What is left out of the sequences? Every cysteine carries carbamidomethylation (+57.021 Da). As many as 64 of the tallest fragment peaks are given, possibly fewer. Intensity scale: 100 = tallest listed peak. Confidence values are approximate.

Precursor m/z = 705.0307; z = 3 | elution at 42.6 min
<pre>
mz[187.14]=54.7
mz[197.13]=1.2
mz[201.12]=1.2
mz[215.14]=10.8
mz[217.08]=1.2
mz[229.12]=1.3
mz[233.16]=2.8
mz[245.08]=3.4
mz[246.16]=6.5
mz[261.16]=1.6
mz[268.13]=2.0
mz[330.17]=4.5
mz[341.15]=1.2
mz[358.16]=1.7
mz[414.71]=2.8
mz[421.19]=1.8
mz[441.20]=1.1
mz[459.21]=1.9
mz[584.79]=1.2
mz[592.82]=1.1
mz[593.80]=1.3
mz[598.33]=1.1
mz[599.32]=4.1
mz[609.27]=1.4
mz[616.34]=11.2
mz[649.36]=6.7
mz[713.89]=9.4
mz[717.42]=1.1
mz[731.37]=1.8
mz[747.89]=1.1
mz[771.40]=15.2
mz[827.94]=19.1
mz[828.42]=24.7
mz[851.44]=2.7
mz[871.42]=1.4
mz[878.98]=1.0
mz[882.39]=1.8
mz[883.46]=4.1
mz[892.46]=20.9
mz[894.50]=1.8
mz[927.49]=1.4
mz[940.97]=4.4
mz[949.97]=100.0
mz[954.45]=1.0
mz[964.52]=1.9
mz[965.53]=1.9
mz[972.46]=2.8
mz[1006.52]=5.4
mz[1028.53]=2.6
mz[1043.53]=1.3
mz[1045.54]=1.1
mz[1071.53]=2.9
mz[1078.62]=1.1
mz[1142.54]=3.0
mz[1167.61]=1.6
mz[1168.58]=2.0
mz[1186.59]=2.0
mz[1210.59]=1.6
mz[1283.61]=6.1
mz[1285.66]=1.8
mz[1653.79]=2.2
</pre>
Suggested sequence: TLDELDELRTVPDQLEAR
Est. probability: 0.99
Mods: none | Calculated mass: 2112.0699 Da | Share of listed intensity explained: 87% | Backbone bonds with an ion: 14 of 17 | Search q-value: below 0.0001 | From protein: Exocyst complex component Sec8 (CTHT_0061930, G0SE01) | Precursor neutral mass: 2112.070 Da | Order taken from the database: Q14-E16, A17-R18
Ion assignments:
| m/z | ion |
|---|---|
| 246.16 | y2 +AR |
| 616.34 | y5 +QLE |
| 731.37 | y6 +D |
| 828.42 | y7 +P |
| 414.71 | y7^2+ |
| 927.49 | y8 +V |
| 1028.53 | y9 +T |
| 592.82 | y10^2+ +R |
| 649.36 | y11^2+ +L |
| 713.89 | y12^2+ +E |
| 771.40 | y13^2+ +D |
| 827.94 | y14^2+ +L |
| 892.46 | y15^2+ +E |
| 949.97 | y16^2+ +D |
| 1006.52 | y17^2+ +L |
| 215.14 | b2 +TL |
| 330.17 | b3 +D |
| 459.21 | b4 +E |
| 1186.59 | b10 |
| 593.80 | b10^2+ |
| 1285.66 | b11 +V |
| 598.33 | y5-H2O |
| 1167.61 | y10-NH3 |
| 883.46 | y15-H2O^2+ |
| 940.97 | y16-H2O^2+ |
| 197.13 | b2-H2O |
| 441.20 | b4-H2O |
| 1168.58 | b10-H2O |
| 584.79 | b10-H2O^2+ |
| 187.14 | a2 |
| 201.12 | internal TV |
| 217.08 | internal DE-CO |
| 229.12 | internal LD |
| 245.08 | internal DE |
| 341.15 | internal PDQ |
| 358.16 | internal LDE |

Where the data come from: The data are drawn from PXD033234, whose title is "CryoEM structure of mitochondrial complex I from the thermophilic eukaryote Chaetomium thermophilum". Biological source: Thermochaetoides thermophila. The sample: material: purified mitochondrial complex I. Proteins were digested with trypsin. Instrument: Orbitrap Fusion Lumos, HCD.